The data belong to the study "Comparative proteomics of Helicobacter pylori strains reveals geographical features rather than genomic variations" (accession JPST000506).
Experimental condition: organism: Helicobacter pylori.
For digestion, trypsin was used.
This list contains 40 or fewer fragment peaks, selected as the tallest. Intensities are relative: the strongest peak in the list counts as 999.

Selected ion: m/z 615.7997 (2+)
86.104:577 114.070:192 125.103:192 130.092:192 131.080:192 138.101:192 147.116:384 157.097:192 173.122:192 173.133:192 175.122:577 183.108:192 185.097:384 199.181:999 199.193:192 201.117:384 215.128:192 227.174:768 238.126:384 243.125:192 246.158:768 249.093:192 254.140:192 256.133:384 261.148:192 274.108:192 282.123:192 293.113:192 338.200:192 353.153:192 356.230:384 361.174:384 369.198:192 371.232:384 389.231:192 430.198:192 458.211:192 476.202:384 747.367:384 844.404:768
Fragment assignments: 175.122 is y1 | 246.158 is y2 | 361.174 is y3 | 476.202 is y4 | 747.367 is y7 | 844.404 is y8 | 201.117 is b2 | 458.211 is y4-H2O | 183.108 is b2-H2O | 254.140 is b3-H2O | 173.133 is a2
Rank 1: LSADPSAIN(deam)DAR (confidence 99%)
PTMs: deamidation on N9
Matched intensity: 34%
Measured neutral mass: 1229.585 Da
Stretches of unproven order: L1-S2, A3-D4, S6-I8